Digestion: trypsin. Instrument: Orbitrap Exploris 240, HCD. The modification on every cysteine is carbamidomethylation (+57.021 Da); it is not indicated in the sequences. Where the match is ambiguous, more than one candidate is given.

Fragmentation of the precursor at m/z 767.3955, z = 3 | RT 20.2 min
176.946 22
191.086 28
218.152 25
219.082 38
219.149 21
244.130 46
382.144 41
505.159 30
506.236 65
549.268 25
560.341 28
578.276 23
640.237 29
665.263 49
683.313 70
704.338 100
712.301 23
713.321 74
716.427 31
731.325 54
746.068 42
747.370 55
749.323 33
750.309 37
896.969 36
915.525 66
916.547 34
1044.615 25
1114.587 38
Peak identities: y2 +AK (218.15), y5 +QLT (560.34), y7 +GV (716.43), y9 +AQ (915.53), b2 +M[Oxidation]A (219.08), b3 +Y (382.14), a2 (191.09), prec-CH4SO³⁺ (746.07), internal-GSV (244.13)
Best hit: M[Oxidation]AYKGSVDNGAFKAQGVQLTAK
Probability: 0.90
Next best: nothing close
Modified residues: oxidation on M1
Formula: C100H162N28O32S
Calculated monoisotopic mass: 2299.1631 Da
Explained intensity: 29%
Backbone bonds with an ion: 6 of 21
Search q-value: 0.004
Residues whose order the peaks leave open: M1-A2, K4-K13, A14-Q15, G16-V17, Q18-T20, A21-K22